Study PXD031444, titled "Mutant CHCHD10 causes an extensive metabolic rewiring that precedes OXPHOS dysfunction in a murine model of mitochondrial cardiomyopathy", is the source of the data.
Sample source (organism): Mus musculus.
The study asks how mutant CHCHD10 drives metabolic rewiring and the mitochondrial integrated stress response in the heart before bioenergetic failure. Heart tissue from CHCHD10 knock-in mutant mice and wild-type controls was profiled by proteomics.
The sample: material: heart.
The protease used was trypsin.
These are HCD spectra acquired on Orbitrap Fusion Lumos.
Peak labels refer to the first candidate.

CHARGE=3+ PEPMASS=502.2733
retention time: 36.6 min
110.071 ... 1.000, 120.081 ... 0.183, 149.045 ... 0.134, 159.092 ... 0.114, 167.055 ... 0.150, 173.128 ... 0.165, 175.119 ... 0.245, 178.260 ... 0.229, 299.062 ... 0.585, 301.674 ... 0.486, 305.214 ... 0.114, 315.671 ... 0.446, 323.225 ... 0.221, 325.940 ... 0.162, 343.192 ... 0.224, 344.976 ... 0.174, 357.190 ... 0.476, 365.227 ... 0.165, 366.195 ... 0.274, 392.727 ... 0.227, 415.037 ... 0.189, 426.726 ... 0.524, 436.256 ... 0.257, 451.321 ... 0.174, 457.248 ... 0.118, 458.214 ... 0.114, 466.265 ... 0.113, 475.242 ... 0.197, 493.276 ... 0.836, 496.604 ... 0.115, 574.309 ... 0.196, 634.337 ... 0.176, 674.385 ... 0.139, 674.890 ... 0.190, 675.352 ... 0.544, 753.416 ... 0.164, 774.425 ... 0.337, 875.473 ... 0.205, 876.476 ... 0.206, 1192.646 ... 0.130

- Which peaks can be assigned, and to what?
  175.119 y1 +R; 475.242 y3 +WN; 574.309 y4 +V; 675.352 y5 +T; 774.425 y6 +V; 875.473 y7 +T; 436.256 b1 +(tmtpro)-M; 493.276 b2 +G; 315.671 b3 2+ +H; 366.195 b4 2+ +T; 458.214 y3-NH3; 357.190 b4-H2O 2+; 457.248 b6-H2O 2+; 110.071 immonium H; 159.092 immonium W; 305.214 cleaved tag; 876.476 y7 isotope

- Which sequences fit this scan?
  (tmtpro)-MGHTVTVWNR 99%

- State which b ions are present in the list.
  b1, b2, b3 and b4.

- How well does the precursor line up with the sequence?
  The error is +2.6 ppm, given a calculated m/z of 502.2720.

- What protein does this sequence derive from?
  Cytokine-like nuclear factor N-PAC (Glyr1, Q922P9), residues 288 to 297.

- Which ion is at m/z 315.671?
  Peak m/z 315.671 -> b3 2+: the first 3 residues (MGH), charge 2+.